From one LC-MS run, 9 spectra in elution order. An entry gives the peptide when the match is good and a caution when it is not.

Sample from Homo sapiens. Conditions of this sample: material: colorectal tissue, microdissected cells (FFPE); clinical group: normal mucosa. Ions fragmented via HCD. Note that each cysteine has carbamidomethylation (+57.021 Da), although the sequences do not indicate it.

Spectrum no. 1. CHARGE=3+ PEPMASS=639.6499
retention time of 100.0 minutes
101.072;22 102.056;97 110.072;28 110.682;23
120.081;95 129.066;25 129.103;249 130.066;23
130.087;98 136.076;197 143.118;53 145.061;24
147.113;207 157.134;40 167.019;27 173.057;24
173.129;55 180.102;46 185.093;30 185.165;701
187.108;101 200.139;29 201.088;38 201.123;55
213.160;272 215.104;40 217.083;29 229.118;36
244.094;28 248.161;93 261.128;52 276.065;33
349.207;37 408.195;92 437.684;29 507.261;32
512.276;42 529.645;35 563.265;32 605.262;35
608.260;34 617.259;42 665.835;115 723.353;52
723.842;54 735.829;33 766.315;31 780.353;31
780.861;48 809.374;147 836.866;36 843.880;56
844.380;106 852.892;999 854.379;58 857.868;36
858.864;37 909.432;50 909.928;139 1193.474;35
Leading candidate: VLSGDDEEYQRIYTTK
Probability: 99%
Calculated mass: 1915.9163 Da | Backbone bonds with an ion: 10 of 15 | Source protein: Neuroblast differentiation-associated protein AHNAK (AHNAK, Q09666)
Marked peaks: immonium Q at 101.07, immonium E at 102.06, y1-H2O at 129.10, y1-NH3 at 130.09, immonium Y at 136.08, int SG at 145.06, y1 at 147.11, int GD at 173.06, int LS-CO at 173.13, a2 at 185.17, int LS at 201.12, b2 at 213.16, y2 at 248.16, y3 at 349.21, y4 at 512.28, y10(2+) at 665.84, y11(2+) at 723.35, y12(2+) at 780.86, y13(2+) at 809.37, y14-H2O(2+) at 843.88, y14-NH3(2+) at 844.38, y14(2+) at 852.89, y15(2+) at 909.43

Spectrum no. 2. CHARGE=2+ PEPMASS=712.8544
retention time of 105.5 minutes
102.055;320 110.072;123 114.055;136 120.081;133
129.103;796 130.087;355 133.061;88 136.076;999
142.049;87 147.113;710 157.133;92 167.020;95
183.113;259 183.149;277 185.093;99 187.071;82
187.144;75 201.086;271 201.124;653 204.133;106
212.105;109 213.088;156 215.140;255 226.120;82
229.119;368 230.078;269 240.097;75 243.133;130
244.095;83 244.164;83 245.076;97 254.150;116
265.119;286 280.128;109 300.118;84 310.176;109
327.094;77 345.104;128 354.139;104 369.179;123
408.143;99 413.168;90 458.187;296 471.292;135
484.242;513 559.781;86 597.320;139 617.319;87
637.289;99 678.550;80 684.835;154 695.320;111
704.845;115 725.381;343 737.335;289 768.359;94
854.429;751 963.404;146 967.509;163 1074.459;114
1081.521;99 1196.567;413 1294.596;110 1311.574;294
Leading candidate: IDNN[Deamidated]IEQISSYK
Probability: 65%
Could also be: IDN[Deamidated]NIEQISSYK, probability 35%
Source protein: Keratin, type I cytoskeletal 10 (KRT10, P13645)
Marked peaks for the leading candidate: immonium E at 102.06, y1-H2O at 129.10, y1-NH3 at 130.09, immonium Y at 136.08, y1 at 147.11, a2 at 201.12, int IE-CO at 215.14, b2 at 229.12, int DN at 230.08, int IE at 243.13, y2 at 310.18, int DNN[Deamidated] at 345.10, b4 at 458.19, y4 at 484.24, y5 at 597.32, y6 at 725.38, y7 at 854.43, y8 at 967.51, y10 at 1196.57, y11-NH3 at 1294.60

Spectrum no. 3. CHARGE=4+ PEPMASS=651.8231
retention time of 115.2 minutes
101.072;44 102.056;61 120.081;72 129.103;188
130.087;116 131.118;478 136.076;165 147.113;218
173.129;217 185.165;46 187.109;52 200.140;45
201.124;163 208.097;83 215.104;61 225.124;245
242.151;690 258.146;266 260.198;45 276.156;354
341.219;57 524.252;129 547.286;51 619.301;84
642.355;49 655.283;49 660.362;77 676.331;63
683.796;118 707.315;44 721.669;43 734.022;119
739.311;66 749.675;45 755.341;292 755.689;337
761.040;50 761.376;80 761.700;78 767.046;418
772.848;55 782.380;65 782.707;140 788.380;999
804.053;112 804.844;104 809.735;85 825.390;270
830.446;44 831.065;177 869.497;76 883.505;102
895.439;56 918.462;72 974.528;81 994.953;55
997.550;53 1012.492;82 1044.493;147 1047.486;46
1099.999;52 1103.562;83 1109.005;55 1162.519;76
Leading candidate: LQVTVRDAINQGM[Oxidation]DEELERDEK
Probability: 99%
Calculated mass: 2603.2497 Da | Backbone bonds with an ion: 15 of 21 | Source protein: Pyruvate dehydrogenase E1 component subunit beta, mitochondrial (PDHB, P11177)
Marked peaks: immonium Q at 101.07, immonium E at 102.06, y1-H2O at 129.10, y1-NH3 at 130.09, y1 at 147.11, int VT-CO at 173.13, int VT at 201.12, b2-NH3 at 225.12, b2 at 242.15, y2-H2O at 258.15, y2 at 276.16, b3 at 341.22, y8(2+) at 524.25, y4 at 547.29, y10(2+) at 655.28, y5 at 676.33, y11(2+) at 683.80, y18(3+) at 721.67, y12-NH3(2+) at 739.31, y13-CH4SO(2+) at 772.85, y20(3+) at 788.38, y13(2+) at 804.84, y21(3+) at 831.07, b8 at 883.51, y7 at 918.46, y8 at 1047.49, y9 at 1162.52

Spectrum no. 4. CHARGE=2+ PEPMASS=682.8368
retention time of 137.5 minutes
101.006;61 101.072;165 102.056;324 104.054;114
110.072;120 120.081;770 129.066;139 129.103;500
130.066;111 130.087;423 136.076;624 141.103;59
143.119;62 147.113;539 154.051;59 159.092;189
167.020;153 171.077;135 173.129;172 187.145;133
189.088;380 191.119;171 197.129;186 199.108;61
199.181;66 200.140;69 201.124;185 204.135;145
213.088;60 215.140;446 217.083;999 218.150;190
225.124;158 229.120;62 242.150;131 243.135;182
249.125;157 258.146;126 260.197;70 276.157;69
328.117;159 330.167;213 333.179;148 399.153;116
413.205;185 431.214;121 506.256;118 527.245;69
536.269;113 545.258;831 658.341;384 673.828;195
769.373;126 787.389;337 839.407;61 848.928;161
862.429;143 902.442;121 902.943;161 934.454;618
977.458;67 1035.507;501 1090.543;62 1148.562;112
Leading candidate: SEITFELPDN[Deamidated]AK
Probability: 99%
Calculated mass: 1363.6507 Da | Backbone bonds with an ion: 9 of 11 | Source protein: Transmembrane emp24 domain-containing protein 7 (TMED7, Q9Y3B3)
Marked peaks: immonium E at 102.06, immonium F at 120.08, y1-H2O at 129.10, y1-NH3 at 130.09, y1 at 147.11, int IT-CO at 187.15, a2 at 189.09, int IT-H2O at 197.13, y2-H2O at 200.14, y2-NH3 at 201.12, int PD at 213.09, int IT at 215.14, b2 at 217.08, y2 at 218.15, int EI-H2O at 225.12, int EI at 243.14, int TF at 249.13, int PDN[Deamidated] at 328.12, b3 at 330.17, y3 at 333.18, int PDN[Deamidated]A at 399.15, b4-H2O at 413.21, b4 at 431.21, y5-H2O at 527.25, y5 at 545.26, y6 at 658.34, prec-H2O(2+) at 673.83, y7-H2O at 769.37, y7 at 787.39, y8 at 934.45, y9 at 1035.51

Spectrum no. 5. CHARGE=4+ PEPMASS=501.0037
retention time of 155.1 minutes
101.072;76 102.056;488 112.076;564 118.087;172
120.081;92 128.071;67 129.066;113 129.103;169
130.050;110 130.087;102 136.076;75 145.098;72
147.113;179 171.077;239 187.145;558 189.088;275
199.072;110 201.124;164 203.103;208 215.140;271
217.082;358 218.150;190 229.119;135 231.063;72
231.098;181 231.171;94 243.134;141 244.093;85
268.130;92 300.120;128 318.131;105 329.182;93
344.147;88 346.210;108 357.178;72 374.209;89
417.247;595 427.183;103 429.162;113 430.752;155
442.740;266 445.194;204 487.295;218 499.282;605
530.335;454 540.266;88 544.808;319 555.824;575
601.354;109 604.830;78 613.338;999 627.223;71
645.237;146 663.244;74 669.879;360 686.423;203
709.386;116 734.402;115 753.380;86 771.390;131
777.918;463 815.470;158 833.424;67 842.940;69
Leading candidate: TDTESELDLISRLSREH
Probability: 99%
Calculated mass: 1999.9811 Da | Backbone bonds with an ion: 9 of 16 | Source protein: C-1-tetrahydrofolate synthase, cytoplasmic (MTHFD1, P11586)
Marked peaks: immonium E at 102.06, a2 at 189.09, b2-H2O at 199.07, b2 at 217.08, b3-H2O at 300.12, b3 at 318.13, b4-H2O at 429.16, y7(2+) at 442.74, int SELD at 445.19, y8(2+) at 499.28, y9(2+) at 555.82, y10-NH3(2+) at 604.83, y10(2+) at 613.34, b6-H2O at 645.24, b6 at 663.24, y11(2+) at 669.88, y12(2+) at 734.40, y13(2+) at 777.92

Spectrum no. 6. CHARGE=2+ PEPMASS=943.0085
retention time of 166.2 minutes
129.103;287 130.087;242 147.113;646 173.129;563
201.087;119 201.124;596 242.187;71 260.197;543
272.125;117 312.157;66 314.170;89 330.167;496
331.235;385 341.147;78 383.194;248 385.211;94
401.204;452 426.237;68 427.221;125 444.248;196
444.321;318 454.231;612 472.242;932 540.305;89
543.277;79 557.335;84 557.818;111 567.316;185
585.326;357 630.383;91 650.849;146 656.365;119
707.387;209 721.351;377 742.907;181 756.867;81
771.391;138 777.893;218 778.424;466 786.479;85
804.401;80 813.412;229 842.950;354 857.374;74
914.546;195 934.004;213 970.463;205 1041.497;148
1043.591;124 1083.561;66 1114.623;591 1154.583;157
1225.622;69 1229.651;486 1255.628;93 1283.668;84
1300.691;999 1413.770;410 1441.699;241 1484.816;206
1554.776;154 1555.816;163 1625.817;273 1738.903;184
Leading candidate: SLEAAIADAEQRGELAIK
Probability: 99%
Calculated mass: 1883.9953 Da | Backbone bonds with an ion: 15 of 17 | Source protein: Keratin, type II cytoskeletal 8 (KRT8, P05787)
Marked peaks: y1-H2O at 129.10, y1-NH3 at 130.09, y1 at 147.11, a2 at 173.13, int EA at 201.09, b2 at 201.12, y2-H2O at 242.19, y2 at 260.20, int EAA at 272.13, b3-H2O at 312.16, int LEA at 314.17, b3 at 330.17, y3 at 331.24, b4-H2O at 383.19, int LEAA at 385.21, b4 at 401.20, a5 at 444.25, y4 at 444.32, b5-H2O at 454.23, b5 at 472.24, a6 at 557.34, y10(2+) at 557.82, b6-H2O at 567.32, b6 at 585.33, y6 at 630.38, y12(2+) at 650.85, b7 at 656.37, y13(2+) at 707.39, b14(2+) at 721.35, y14(2+) at 742.91, b8 at 771.39, b15(2+) at 777.89, y15(2+) at 778.42, y7 at 786.48, b16-H2O(2+) at 804.40, b16(2+) at 813.41, y16(2+) at 842.95, y8 at 914.55, prec-H2O(2+) at 934.00, y9 at 1043.59, y10 at 1114.62, y11 at 1229.65, b12 at 1255.63, y12-NH3 at 1283.67, y12 at 1300.69, y13 at 1413.77, b14 at 1441.70, y14 at 1484.82, b15 at 1554.78, b16 at 1625.82, b17 at 1738.90

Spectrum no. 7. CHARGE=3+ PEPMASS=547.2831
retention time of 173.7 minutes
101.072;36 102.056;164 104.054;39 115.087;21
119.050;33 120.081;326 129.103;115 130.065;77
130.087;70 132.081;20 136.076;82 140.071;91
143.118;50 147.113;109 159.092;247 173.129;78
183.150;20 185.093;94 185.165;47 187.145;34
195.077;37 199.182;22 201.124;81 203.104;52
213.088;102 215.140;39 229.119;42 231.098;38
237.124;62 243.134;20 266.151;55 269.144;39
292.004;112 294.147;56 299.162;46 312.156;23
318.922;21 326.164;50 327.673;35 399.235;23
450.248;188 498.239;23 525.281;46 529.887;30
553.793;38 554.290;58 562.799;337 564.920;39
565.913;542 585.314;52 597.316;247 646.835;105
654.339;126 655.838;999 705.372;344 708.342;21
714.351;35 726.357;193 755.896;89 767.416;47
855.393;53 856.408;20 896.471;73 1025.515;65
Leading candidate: ETVWRLEEFGRFA
Probability: 99%
Calculated mass: 1638.8154 Da | Backbone bonds with an ion: 8 of 12 | Source protein: HLA class II histocompatibility antigen, DR alpha chain (HLA-DRA, P01903)
Marked peaks: a1 at 102.06, immonium F at 120.08, immonium W at 159.09, int TV-CO at 173.13, int TV at 201.12, a2 at 203.10, b2-H2O at 213.09, int LE-CO at 215.14, b2 at 231.10, y2 at 237.12, int LE at 243.13, y5(2+) at 299.16, b3-H2O at 312.16, b5-H2O(2+) at 327.67, int RLE at 399.24, y4 at 450.25, b4-H2O at 498.24, y9-H2O(2+) at 553.79, y9-NH3(2+) at 554.29, y9(2+) at 562.80, int WRLE at 585.31, y5 at 597.32, y10-H2O(2+) at 646.84, b5-H2O at 654.34, y10(2+) at 655.84, y11(2+) at 705.37, y6-H2O at 708.34, y6 at 726.36, y12(2+) at 755.90, b6-H2O at 767.42, b7-H2O at 896.47, b8-H2O at 1025.52

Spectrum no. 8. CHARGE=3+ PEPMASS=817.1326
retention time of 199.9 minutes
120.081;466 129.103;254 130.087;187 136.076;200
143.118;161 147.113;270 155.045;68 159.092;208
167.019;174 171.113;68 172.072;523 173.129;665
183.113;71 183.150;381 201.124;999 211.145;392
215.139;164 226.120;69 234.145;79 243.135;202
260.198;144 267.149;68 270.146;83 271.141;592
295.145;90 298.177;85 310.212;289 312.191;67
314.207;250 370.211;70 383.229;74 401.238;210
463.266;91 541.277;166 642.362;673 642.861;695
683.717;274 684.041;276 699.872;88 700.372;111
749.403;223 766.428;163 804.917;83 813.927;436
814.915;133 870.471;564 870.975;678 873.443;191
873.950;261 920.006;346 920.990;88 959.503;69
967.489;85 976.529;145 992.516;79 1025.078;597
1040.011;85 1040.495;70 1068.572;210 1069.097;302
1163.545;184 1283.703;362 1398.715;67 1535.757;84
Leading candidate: SLLSPLVLEVDPNIQAVRTQEK
Probability: 99%
Calculated mass: 2448.3588 Da | Backbone bonds with an ion: 11 of 21 | Source protein: Keratin, type II cytoskeletal 8 (KRT8, P05787)
Marked peaks: y1-H2O at 129.10, y1-NH3 at 130.09, int AV-CO at 143.12, y1 at 147.11, int AV at 171.11, a2 at 173.13, b2-H2O at 183.11, int PL-CO at 183.15, b2 at 201.12, int PL at 211.15, int LE-CO at 215.14, int LE at 243.14, int LSP at 298.18, int PLV at 310.21, b3 at 314.21, b4-H2O at 383.23, b4 at 401.24, y11(2+) at 642.36, y11(2+) M+1 at 642.86, y12(2+) at 699.87, y12(2+) M+1 at 700.37, y13(2+) at 749.40, y14-H2O(2+) at 804.92, y14(2+) at 813.93, y15(2+) at 870.47, y15(2+) M+1 at 870.98, y16(2+) at 920.01, y17(2+) at 976.53, y18(2+) at 1025.08, y19(2+) at 1068.57, y11 at 1283.70, y12 at 1398.72

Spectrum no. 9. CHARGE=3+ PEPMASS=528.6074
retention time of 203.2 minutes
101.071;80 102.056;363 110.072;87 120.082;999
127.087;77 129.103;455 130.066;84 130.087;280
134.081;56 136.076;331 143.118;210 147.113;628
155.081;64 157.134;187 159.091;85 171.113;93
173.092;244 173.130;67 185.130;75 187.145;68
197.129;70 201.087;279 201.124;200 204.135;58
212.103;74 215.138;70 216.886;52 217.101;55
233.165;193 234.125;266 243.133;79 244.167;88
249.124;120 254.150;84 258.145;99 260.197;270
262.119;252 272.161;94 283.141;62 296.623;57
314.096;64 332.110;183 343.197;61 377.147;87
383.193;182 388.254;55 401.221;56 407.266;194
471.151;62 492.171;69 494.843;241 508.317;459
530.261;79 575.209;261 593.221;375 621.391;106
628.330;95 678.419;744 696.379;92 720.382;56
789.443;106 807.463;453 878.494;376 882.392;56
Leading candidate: NFDDTIAEGITFIK
Probability: 99%
Calculated mass: 1582.7879 Da | Backbone bonds with an ion: 12 of 13 | Source protein: Thioredoxin domain-containing protein 5 (TXNDC5, Q8NBS9)
Marked peaks: immonium E at 102.06, immonium F at 120.08, y1-H2O at 129.10, y1-NH3 at 130.09, int GI-CO at 143.12, y1 at 147.11, int IA-CO at 157.13, int GI at 171.11, int AE-CO at 173.09, int IA at 185.13, int TI-CO at 187.15, int TI-H2O at 197.13, int AE at 201.09, y3(2+) at 204.14, int TI at 215.14, a2 at 234.13, int TF at 249.12, int GIT-H2O at 254.15, y2 at 260.20, b2 at 262.12, int GIT at 272.16, int DDT at 332.11, b3 at 377.15, y3 at 407.27, b4 at 492.17, y4 at 508.32, b5-H2O at 575.21, b5 at 593.22, y5 at 621.39, y6 at 678.42, y7-H2O at 789.44, y7 at 807.46, y8 at 878.49